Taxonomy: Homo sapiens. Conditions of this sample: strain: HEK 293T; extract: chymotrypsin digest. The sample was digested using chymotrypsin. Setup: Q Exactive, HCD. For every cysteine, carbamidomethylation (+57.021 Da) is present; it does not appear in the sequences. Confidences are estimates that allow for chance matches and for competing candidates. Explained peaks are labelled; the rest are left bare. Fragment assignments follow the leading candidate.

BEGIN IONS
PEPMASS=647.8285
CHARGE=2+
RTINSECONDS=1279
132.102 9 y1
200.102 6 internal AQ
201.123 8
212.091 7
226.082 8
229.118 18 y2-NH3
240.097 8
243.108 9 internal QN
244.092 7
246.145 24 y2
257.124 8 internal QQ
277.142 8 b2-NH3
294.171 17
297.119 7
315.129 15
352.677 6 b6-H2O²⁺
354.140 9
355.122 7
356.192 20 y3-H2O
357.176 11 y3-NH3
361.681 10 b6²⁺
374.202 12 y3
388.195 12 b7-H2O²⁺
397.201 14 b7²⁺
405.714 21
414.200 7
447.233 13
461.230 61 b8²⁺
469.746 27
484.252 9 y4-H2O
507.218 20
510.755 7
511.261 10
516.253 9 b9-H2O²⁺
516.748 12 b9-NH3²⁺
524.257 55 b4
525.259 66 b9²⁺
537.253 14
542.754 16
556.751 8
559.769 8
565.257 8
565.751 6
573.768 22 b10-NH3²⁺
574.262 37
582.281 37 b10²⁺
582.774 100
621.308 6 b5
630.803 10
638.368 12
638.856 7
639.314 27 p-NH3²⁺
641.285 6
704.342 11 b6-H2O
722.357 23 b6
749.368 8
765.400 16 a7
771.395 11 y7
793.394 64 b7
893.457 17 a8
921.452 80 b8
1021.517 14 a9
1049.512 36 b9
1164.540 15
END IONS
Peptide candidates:
  HRTEPTAQQNL 99%
Modified residues: none
Elemental formula: C53H87N19O19
Mass error: -0.1 ppm
Intensity explained: 62%
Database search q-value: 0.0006
Order not shown by the fragments: H1-E4